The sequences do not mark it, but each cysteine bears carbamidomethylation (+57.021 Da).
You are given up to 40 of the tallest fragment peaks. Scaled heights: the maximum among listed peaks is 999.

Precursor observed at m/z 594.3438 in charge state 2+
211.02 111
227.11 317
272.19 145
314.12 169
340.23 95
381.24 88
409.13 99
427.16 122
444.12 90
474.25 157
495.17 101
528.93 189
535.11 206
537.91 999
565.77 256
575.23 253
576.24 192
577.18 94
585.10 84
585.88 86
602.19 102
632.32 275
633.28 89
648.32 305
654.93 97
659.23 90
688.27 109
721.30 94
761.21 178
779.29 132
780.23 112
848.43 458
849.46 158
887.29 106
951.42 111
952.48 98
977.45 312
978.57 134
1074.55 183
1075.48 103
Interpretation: IPESIINVFR, 99%
Modified residues: none | Error: +1.7 ppm | Species: Bacillus subtilis | Measured neutral mass: 1186.673 Da
Peak annotations: 211.02 b2; 340.23 b3; 381.24 y6++; 409.13 b4-H2O; 427.16 b4; 535.11 y4; 537.91 y9++; 648.32 y5; 848.43 y7; 849.46 y7 isotope; 977.45 y8; 978.57 y8 isotope; 1074.55 y9; 1075.48 y9 isotope

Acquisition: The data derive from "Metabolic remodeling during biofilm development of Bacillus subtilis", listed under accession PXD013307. The sample under study is from Bacillus subtilis subsp. subtilis NCIB 3610 = ATCC 6051 = DSM 10. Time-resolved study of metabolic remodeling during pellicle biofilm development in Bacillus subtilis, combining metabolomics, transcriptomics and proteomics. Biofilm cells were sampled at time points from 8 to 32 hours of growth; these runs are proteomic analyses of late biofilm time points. The sample: strain: NCIB 3610; material: pellicle biofilm cells; time: 28 h. Protein cleavage by trypsin. For these spectra the fragmentation method was HCD. The fragment scans are low resolution (about ±0.5 m/z).